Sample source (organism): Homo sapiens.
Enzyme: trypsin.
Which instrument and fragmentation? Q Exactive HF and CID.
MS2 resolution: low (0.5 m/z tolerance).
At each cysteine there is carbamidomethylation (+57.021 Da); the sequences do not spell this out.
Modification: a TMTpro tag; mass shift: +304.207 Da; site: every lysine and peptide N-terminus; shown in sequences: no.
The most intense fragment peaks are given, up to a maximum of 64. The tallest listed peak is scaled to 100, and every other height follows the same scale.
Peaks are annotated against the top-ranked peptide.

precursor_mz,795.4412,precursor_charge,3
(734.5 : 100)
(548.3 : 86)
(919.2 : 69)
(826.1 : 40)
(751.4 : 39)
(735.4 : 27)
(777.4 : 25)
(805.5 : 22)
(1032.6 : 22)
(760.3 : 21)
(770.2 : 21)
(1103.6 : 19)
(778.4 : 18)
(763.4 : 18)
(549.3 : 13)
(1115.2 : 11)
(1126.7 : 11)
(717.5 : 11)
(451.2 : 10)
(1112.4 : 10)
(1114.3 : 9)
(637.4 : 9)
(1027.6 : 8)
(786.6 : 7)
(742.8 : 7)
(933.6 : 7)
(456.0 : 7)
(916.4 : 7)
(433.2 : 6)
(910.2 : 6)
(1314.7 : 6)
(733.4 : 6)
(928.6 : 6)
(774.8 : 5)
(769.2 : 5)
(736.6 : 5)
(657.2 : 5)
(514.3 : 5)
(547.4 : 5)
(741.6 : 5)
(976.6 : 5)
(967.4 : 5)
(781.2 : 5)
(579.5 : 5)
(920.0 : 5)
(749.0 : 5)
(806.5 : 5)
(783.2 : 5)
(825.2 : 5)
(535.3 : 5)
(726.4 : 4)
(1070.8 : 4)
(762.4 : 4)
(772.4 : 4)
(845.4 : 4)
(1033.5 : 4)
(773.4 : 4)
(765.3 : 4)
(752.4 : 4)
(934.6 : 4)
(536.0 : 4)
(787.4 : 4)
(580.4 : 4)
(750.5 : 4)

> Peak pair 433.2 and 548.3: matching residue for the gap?
It works out to 115.1, which fits aspartate (D) (residue mass 115.0).

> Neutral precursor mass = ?
(m/z − 1.00728) × 3 = 2383.302 Da.

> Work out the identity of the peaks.
451.2 = y(1), 637.4 = y(3), 734.5 = y(4), 805.5 = y(5), 933.6 = y(6), 579.5 = y(8) 2+, 919.2 = y(15) 2+, 976.6 = y(16) 2+, 433.2 = b(1), 548.3 = b(2), 928.6 = b(6), 1027.6 = b(7), 1126.7 = b(8), 1314.7 = b(10), 726.4 = b(11) 2+, 826.1 = b(13) 2+, 717.5 = b(11)-H2O 2+, 549.3 = b(2) iso1, 735.4 = y(4) iso1, 806.5 = y(5) iso1, 934.6 = y(6) iso1

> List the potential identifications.
QDPPSVVVTSHQAPGEK (confidence 99%)